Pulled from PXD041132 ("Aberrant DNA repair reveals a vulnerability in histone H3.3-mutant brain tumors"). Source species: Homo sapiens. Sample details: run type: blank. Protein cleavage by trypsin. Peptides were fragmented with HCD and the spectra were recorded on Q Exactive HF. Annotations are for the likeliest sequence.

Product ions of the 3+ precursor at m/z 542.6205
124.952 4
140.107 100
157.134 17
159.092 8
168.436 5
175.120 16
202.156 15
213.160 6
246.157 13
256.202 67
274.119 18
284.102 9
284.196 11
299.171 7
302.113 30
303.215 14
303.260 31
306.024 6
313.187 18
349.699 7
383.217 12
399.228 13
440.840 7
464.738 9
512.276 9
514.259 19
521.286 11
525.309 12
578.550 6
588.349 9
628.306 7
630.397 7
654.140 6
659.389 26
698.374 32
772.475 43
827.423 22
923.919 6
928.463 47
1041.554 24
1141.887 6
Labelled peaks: 157.134 [a1], 159.092 [imm(W)], 175.120 [y1], 246.157 [y2], 256.202 [a2], 274.119 [internal DW-CO], 284.196 [b2], 302.113 [internal DW], 349.699 [b5++], 383.217 [y3], 399.228 [b3], 464.738 [b7++], 512.276 [y8-H2O++], 514.259 [y4], 521.286 [y8++], 827.423 [y6], 1041.554 [y8]
First choice: K(prop)VDWLTEK(prop)MHAR
Probability: 0.85
Competing matches: (prop)-KVDWLTEK(prop)MHAR (0.05)
PTMs: propionylation on K1 and propionylation on K8
Chemical formula: C73H116N20O20S
Monoisotopic mass: 1624.8395 Da
Precursor mass error: +0.1 ppm
Bond coverage: 10 of 11
Observed mass: 1624.840 Da